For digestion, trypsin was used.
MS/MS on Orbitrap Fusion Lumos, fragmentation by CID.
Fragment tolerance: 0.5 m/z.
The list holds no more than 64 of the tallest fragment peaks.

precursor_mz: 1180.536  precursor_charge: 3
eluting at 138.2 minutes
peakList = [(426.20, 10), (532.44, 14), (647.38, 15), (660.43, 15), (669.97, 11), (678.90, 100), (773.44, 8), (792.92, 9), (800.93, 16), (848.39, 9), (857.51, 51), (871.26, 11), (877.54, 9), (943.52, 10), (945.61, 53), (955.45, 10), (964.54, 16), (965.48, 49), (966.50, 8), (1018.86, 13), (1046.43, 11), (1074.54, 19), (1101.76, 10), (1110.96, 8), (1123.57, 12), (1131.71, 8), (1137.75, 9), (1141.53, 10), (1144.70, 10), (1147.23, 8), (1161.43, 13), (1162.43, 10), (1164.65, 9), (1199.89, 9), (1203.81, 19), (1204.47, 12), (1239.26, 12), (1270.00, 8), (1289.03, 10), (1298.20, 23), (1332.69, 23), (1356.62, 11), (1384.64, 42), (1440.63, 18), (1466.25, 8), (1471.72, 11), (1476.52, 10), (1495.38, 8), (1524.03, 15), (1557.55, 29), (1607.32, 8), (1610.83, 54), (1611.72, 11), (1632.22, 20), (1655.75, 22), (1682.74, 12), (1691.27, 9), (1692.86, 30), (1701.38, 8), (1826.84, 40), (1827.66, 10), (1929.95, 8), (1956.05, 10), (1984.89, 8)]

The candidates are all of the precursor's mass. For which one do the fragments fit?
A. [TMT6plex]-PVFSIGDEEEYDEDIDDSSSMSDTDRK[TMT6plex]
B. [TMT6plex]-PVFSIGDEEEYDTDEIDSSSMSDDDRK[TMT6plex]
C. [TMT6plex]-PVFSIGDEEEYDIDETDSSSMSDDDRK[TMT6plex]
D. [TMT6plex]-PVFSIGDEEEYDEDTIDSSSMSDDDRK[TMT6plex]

B
Matched fragment ions of the b and y series: 17 for A, 27 for B, 24 for C and 25 for D.

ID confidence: 99%
Peak annotations: 426.20 is b_2, 532.44 is y_2, 647.38 is y_3, 660.43 is b_4, 678.90 is y_10^2+, 773.44 is b_5, 792.92 is y_12^2+, 857.51 is y_13^2+, 877.54 is y_5, 945.61 is b_7, 964.54 is y_6, 965.48 is y_15^2+, 1074.54 is b_8, 1164.65 is y_8-H2O, 1289.03 is y_20-H2O^2+ or b_21^2+, 1298.20 is y_20^2+, 1332.69 is b_10, 1356.62 is y_10, 1440.63 is y_23^2+, 1471.72 is y_11, 1557.55 is y_25^2+, 1607.32 is y_26^2+, 1610.83 is b_12, 1611.72 is b_12 isotope, 1826.84 is b_14, 1827.66 is b_14 isotope, 1929.95 is y_15, 1956.05 is b_15